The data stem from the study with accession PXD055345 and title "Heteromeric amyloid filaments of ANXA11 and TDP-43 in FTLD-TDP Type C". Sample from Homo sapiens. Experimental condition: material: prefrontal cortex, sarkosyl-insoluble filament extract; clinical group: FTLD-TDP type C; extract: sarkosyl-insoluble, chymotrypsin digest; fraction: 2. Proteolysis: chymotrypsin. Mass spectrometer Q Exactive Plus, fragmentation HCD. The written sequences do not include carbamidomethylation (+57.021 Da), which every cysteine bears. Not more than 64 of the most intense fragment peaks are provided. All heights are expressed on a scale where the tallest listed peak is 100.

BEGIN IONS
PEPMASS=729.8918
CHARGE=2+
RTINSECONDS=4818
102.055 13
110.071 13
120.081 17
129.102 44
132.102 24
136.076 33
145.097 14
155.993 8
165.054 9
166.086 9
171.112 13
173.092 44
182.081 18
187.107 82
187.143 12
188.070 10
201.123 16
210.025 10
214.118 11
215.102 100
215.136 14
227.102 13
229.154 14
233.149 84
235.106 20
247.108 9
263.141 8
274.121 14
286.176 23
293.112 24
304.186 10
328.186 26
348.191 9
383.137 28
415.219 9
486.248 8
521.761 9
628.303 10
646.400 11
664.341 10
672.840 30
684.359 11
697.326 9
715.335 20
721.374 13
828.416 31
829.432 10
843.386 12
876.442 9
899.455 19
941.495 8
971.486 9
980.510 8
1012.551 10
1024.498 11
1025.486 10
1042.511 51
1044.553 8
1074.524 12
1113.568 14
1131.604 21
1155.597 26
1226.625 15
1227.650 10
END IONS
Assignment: DVLSGNQEKAIATL - 0.99
Modifications: none | Theoretical neutral mass: 1457.7726 Da | Mass error: -2.4 ppm | Bonds covered: 9 of 13 | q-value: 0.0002 | Protein: Synaptic vesicle 2-related protein (SVOP, Q8N4V2) | Measured neutral mass: 1457.769 Da | Order taken from the database: D1-V2, G5-E8
Labelled peaks:
- 102.055: E immonium
- 132.102: y1
- 145.097: int AT-CO
- 173.092: int AT
- 187.107: a2
- 201.123: int LS
- 215.102: b2
- 215.136: y2-H2O
- 233.149: y2
- 286.176: y3-H2O
- 304.186: y3
- 328.186: b3
- 415.219: b4
- 486.248: b9++
- 521.761: b10++
- 664.341: b13++
- 697.326: b7-NH3
- 721.374: p-NH3++
- 843.386: b8
- 971.486: b9
- 1024.498: b10-H2O
- 1025.486: b10-NH3
- 1042.511: b10
- 1044.553: y10
- 1113.568: y11-H2O
- 1131.604: y11
- 1155.597: b11
- 1226.625: b12
- 1227.650: y12-NH3